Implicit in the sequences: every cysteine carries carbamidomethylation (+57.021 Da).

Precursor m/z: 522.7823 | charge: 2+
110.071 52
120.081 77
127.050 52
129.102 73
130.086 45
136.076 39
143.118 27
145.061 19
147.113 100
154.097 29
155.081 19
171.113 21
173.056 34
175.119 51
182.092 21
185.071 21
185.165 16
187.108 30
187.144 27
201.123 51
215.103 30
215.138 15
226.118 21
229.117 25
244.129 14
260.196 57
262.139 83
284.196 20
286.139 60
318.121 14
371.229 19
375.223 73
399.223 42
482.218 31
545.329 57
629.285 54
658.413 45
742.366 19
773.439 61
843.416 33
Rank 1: GDVDLGIIDK (prob. 99%)
Formula: C45H77N11O17
Calculated monoisotopic mass: 1043.5499 Da
Intensity explained: 46%
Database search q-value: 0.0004
Neutral mass: 1043.550 Da
Residues the ladder does not order: G1-D2, G6-I7
Ions assigned:
110.071 52 ?
120.081 77 ?
127.050 52 ?
129.102 73 y1-H2O
130.086 45 y1-NH3
136.076 39 ?
143.118 27 ?
145.061 19 a2
147.113 100 y1
154.097 29 ?
155.081 19 ?
171.113 21 ?
173.056 34 b2
175.119 51 ?
182.092 21 ?
185.071 21 ?
185.165 16 ?
187.108 30 ?
187.144 27 ?
201.123 51 ?
215.103 30 ?
215.138 15 ?
226.118 21 ?
229.117 25 ?
244.129 14 a3
260.196 57 ?
262.139 83 y2
284.196 20 int. LGI
286.139 60 int. DLG
318.121 14 ?
371.229 19 ?
375.223 73 y3
399.223 42 int. DLGI
482.218 31 ?
545.329 57 y5
629.285 54 ?
658.413 45 y6
742.366 19 ?
773.439 61 y7
843.416 33 ?

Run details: Species listed for the study: Spodoptera frugiperda and Trichoplusia ni. Proteins were digested with trypsin. Charge deconvolution was applied to those fragments whose charge was readable.